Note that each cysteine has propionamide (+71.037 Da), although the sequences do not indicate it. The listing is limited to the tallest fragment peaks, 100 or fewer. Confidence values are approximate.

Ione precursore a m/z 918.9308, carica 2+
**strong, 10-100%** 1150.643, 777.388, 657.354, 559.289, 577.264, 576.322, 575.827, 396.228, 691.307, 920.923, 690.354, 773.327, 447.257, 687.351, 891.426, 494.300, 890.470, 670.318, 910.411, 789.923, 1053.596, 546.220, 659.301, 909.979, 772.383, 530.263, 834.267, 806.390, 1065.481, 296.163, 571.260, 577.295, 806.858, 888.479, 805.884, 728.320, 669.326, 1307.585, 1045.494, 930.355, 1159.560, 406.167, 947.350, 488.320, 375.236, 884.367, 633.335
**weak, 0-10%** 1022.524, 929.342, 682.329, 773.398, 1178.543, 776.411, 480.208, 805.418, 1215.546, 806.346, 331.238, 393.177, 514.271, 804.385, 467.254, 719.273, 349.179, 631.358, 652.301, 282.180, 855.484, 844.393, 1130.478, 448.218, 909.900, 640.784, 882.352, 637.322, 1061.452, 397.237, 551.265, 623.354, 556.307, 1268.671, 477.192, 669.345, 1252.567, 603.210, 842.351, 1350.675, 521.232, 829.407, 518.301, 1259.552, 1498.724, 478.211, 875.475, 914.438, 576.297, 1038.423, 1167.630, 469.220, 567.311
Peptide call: LLCEELCSLNPMSDK (0.90)
Modified residues: only the fixed ones
Monoisotopic mass: 1835.8467 Da
Precursor error: +0.2 ppm
Matched intensity: 14%
Bonds covered: 9 of 14
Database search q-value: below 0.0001
Protein's organism: Homo sapiens
Precursor neutral mass: 1835.847 Da
Stretches of unproven order: L1-E4, S13-K15
Fragment assignments: 349.18 y3; 480.21 y4; 530.26 b4; 577.26 y5; 659.30 b5; 691.31 y6; 772.38 b6; 804.39 y7; 891.43 y8; 910.41 precursor-NH3^2; 1065.48 y9; 1178.54 y10; 1307.59 y11

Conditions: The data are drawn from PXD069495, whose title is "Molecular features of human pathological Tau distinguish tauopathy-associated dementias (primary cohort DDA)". This sample is of Homo sapiens origin. Sample details: material: cerebral cortex; clinical group: Alzheimer disease; extract: sarkosyl-insoluble fraction. Proteins were proteolysed with trypsin. Source instrument: timsTOF Pro.